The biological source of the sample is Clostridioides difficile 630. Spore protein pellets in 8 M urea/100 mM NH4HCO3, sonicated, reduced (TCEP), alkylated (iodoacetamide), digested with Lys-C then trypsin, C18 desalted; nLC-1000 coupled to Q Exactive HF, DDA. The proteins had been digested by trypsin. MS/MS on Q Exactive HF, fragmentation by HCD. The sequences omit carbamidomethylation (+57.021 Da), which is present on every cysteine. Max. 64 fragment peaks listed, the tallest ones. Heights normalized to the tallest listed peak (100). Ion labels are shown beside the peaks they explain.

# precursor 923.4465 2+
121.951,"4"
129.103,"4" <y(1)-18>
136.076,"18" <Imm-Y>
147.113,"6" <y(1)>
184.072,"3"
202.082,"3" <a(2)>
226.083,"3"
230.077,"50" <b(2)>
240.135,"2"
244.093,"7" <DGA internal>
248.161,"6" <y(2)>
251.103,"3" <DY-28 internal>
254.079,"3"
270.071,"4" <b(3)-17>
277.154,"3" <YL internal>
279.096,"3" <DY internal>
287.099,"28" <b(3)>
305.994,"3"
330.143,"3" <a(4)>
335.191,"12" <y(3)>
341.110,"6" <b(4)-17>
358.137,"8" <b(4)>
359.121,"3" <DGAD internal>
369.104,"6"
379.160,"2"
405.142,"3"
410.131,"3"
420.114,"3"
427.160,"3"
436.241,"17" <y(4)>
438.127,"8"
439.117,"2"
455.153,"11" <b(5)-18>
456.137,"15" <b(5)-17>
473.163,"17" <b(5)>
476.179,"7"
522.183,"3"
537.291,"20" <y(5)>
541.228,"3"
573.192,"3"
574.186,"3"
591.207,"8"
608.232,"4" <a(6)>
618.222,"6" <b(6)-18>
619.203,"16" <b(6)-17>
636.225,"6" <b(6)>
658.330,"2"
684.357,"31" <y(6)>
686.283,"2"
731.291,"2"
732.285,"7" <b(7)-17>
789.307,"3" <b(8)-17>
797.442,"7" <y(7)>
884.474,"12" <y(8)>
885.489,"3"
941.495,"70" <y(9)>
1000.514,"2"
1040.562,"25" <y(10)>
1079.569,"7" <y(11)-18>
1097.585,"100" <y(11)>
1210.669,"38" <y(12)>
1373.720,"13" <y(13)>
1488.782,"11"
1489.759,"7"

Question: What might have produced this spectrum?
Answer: NDGADYLGVGSIFTTSTK
Chance of being right: 0.99